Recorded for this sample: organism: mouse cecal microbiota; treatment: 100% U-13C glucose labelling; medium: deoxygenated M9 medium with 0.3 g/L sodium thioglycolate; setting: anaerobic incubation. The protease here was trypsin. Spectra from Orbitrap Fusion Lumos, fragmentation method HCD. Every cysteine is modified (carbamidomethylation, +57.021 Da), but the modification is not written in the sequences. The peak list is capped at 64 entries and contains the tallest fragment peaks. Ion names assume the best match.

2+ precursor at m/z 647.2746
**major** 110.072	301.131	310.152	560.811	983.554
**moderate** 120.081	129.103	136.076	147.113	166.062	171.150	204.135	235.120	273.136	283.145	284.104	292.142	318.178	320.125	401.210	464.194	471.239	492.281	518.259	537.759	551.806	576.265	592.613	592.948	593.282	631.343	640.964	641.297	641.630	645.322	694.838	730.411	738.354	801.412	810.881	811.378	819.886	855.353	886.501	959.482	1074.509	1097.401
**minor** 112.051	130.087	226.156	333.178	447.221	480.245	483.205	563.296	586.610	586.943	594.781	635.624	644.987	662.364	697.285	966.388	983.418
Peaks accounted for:
  147.113 y1
  697.285 y6
  855.353 y8
  983.418 y9
  129.103 y1-H2O
  130.087 y1-NH3
  966.388 y9-NH3
  483.205 y9-H2O^2
  283.145 a2
  120.081 immonium F
  136.076 immonium Y
Best hit: YFQSATCDSSK
Estimated confidence: 90%
Elemental formula: C54H80N14O21S
Calculated mass: 1292.5343 Da
Share of listed intensity explained: 11%
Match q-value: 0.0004
Order taken from the database: Y1-F2, S4-A5, T6-S10